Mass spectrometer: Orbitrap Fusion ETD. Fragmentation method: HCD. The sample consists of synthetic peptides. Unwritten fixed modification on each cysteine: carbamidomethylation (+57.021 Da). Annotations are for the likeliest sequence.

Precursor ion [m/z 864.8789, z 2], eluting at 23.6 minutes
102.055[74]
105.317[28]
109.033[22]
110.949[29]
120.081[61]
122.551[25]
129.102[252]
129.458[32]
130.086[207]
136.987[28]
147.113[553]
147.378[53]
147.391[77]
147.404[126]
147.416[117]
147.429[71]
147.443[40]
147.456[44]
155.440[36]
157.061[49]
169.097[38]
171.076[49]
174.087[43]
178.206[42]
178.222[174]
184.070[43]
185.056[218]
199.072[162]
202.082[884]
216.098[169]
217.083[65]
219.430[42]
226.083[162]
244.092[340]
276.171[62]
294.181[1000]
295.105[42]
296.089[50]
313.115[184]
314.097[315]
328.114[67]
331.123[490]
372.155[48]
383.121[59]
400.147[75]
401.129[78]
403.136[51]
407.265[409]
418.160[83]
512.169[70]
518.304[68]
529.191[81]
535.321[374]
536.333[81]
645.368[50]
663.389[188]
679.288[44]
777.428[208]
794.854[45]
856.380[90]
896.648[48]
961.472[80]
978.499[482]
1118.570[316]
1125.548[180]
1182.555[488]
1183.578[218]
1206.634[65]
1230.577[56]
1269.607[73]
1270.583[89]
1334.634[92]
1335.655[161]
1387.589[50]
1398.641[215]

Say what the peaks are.
147.113: y1 +K, 294.181: y2 +F, 407.265: y3 +L, 535.321: y4 +Q, 663.389: y5 +Q, 777.428: y6 +N, 978.499: y8 +NS, 1125.548: y9 +M(+15.99), 1269.607: y11 +GS, 1398.641: y12 +E, 244.092: b2 +NE, 331.123: b3 +S, 129.102: y1-H2O, 130.086: y1-NH3, 276.171: y2-H2O, 518.304: y4-NH3, 961.472: y8-NH3, 1334.634: y12-CH4SO, 226.083: b2-H2O, 313.115: b3-H2O, 314.097: b3-NH3, 216.098: a2, 856.380: p-NH3^2+, 174.087: int. NS-CO, 184.070: int. NS-H2O, 199.072: int. ES-H2O, 202.082: int. NS, 217.083: int. ES, 102.055: immonium E, 120.081: immonium F, 536.333: y4 isotope

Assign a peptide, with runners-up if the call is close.
1. NESEGSM(+15.99)NSNQQLFK, 95%

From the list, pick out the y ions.
y1, y2, y3, y4, y5, y6, y8, y9, y11 and y12.

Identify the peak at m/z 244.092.
m/z: 244.092 | Ion: b2 | Description: the first 2 residues (NE), charge 1+

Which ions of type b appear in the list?
b2 and b3.

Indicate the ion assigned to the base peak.
m/z 294.181 is y2: the last 2 residues (FK), charge 1+.